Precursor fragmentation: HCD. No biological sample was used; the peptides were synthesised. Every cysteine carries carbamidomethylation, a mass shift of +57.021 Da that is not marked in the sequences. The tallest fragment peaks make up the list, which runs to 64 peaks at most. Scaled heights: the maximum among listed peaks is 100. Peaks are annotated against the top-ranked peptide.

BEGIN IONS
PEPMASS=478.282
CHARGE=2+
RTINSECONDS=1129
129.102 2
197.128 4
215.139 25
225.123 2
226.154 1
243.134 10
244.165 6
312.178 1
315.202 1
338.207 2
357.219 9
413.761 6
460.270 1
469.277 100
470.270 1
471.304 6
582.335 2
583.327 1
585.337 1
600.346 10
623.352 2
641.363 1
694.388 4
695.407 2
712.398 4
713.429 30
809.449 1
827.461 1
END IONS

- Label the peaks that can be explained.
  244.17 y2, 315.20 y3, 471.30 y4, 600.35 y5, 713.43 y6, 357.22 y6 2+, 413.76 y7 2+, 243.13 b2, 641.36 b5, 712.40 b6, 809.45 b7, 129.10 y1-H2O, 226.15 y2-H2O, 582.34 y5-H2O, 225.12 b2-H2O, 338.21 b3-H2O, 623.35 b5-H2O, 312.18 b5-H2O 2+, 694.39 b6-H2O, 215.14 a2, 469.28 precursor-H2O 2+, 470.27 LERA internal

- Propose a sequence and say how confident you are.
  EILERAPK
Match confidence: 99%
Other possibilities: none found

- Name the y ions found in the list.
  y2, y3, y4, y5, y6 and y7.

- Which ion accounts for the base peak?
  The annotation at m/z 469.277 is precursor-H2O 2+, which stands for the whole peptide after loss of water.

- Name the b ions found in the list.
  b2, b5, b6 and b7.